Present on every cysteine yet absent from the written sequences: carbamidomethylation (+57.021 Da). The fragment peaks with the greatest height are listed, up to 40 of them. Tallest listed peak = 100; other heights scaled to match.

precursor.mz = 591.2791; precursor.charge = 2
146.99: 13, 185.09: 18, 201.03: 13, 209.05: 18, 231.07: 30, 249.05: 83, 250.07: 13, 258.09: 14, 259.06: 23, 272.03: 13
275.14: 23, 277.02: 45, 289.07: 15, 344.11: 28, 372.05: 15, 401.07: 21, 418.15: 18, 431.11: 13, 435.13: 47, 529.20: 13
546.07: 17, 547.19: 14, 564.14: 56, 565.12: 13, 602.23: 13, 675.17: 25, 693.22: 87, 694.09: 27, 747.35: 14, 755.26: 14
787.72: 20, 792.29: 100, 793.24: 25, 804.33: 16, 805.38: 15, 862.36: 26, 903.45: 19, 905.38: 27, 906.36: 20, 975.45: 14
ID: EFIVEECQK
P(correct): 0.99
Molecular formula: C51H80N12O18S
Calculated monoisotopic mass: 1180.5434 Da
Matched intensity: 65%
Bonds covered: 7 of 8
Protein: Iron-sulfur cluster carrier protein (Tery_1165, Q116P8)
Residues: 57-65
Identified fragments:
146.99: 13 y1, 185.09: 18 unassigned, 201.03: 13 unassigned, 209.05: 18 unassigned, 231.07: 30 unassigned, 249.05: 83 a2, 250.07: 13 unassigned, 258.09: 14 y2-NH3, 259.06: 23 b2-H2O, 272.03: 13 unassigned
275.14: 23 y2, 277.02: 45 b2, 289.07: 15 unassigned, 344.11: 28 unassigned, 372.05: 15 b3-H2O, 401.07: 21 unassigned, 418.15: 18 y3-NH3, 431.11: 13 unassigned, 435.13: 47 y3, 529.20: 13 unassigned
546.07: 17 unassigned, 547.19: 14 unassigned, 564.14: 56 y4, 565.12: 13 y4 13C, 602.23: 13 unassigned, 675.17: 25 y5-H2O, 693.22: 87 y5, 694.09: 27 y5 13C, 747.35: 14 b6, 755.26: 14 unassigned
787.72: 20 unassigned, 792.29: 100 y6, 793.24: 25 y6 13C, 804.33: 16 unassigned, 805.38: 15 unassigned, 862.36: 26 unassigned, 903.45: 19 unassigned, 905.38: 27 y7, 906.36: 20 y7 13C, 975.45: 14 unassigned

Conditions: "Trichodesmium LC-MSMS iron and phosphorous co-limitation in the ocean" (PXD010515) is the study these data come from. The sample is from Trichodesmium erythraeum IMS101. Sample conditions: strain: IMS101. Peptides were generated by digestion with trypsin. The measurements were made on Orbitrap Fusion. MS2 resolution: low (0.5 m/z tolerance).